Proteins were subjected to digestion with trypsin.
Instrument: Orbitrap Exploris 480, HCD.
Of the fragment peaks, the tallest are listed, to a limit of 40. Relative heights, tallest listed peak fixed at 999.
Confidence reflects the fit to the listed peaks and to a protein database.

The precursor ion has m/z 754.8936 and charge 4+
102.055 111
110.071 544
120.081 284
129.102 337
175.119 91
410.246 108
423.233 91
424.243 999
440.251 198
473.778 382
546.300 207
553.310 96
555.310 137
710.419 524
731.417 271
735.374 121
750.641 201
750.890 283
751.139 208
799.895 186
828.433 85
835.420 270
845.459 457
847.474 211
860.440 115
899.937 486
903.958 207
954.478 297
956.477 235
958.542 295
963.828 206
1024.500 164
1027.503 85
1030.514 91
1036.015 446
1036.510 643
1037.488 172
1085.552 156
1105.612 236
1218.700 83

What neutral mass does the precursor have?
3015.545 Da, the result of (m/z minus 1.00728) times 4.

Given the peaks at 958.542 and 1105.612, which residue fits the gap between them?
The residue matching the gap of 147.070 is phenylalanine (F), residue mass 147.068.

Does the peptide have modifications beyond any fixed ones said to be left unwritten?
The answer is no.

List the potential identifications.
KGQVTPVHVYTSGDEAELFLNGKSQGVR, 99%

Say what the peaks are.
b(8)++ = 424.243, y(19)++ M+1 = 1036.510, imm(H) = 110.071, b(7) = 710.419, b(17)++ = 899.937, y(8) = 845.459, y(19)++ = 1036.015, b(9)++ = 473.778, y(18)++ = 954.478, y(9) = 958.542, imm(F) = 120.081, precursor-NH3++++ M+1 = 750.890, y(7) = 731.417, b(16)++ = 835.420, y(10) = 1105.612, b(18)++ = 956.477, b(8) = 847.474, precursor-NH3++++ M+2 = 751.139, y(5) = 546.300, y(17)++ = 903.958, precursor-NH3++++ = 750.641, b(15)++ = 799.895, y(20)++ = 1085.552, b(10)++ = 555.310, b(14)++ = 735.374, y(16)++ = 860.440, imm(E) = 102.055, y(10)++ = 553.310, y(1) = 175.119, y(8)++ = 423.233, y(8)-NH3 = 828.433, y(19)-NH3++ = 1027.503, y(11) = 1218.700

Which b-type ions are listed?
b7, b8, b9, b10, b14, b15, b16, b17 and b18.

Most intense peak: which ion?
Ion: b(8)++. m/z: 424.243. Corresponds to the first 8 residues (KGQVTPVH), charge 2+.

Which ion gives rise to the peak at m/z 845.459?
m/z 845.459 is due to y(8), that is, the last 8 residues (NGKSQGVR), charge 1+.

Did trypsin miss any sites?
Missed after K1 and K23; count 2.